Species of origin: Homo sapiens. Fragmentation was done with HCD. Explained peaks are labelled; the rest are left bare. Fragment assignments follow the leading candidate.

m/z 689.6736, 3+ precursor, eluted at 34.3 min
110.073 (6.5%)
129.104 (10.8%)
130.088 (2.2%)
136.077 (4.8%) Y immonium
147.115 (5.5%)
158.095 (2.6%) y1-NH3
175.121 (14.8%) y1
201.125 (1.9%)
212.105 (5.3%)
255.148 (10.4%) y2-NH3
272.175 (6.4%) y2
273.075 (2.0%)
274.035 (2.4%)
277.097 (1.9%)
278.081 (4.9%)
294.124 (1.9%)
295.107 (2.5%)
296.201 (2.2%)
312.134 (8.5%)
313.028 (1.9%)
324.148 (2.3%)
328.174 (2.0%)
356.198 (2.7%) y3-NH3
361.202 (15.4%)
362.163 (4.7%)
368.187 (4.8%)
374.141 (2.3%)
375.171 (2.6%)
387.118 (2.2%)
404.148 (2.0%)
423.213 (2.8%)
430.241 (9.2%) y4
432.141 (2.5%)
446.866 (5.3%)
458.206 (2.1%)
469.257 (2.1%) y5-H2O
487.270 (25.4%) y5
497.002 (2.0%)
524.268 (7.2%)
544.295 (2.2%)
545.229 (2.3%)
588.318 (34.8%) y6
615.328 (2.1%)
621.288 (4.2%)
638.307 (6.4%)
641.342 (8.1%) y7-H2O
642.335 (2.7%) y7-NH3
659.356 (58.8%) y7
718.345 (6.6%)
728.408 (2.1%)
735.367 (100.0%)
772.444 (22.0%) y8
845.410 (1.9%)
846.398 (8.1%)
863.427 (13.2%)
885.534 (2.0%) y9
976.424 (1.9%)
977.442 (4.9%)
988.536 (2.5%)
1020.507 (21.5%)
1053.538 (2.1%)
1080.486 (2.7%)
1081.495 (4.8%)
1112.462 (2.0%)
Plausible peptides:
  DGSQITYEKC[+57.0215]LIATGGTPR (0.90)
Chemical formula: C87H143N25O31S; Calculated mass: 2066.0103 Da; Share of listed intensity explained: 40%; Bond coverage: 8 of 18; Source protein: Apoptosis-inducing factor 1, mitochondrial (AIFM1, O95831); Neutral mass: 2065.999 Da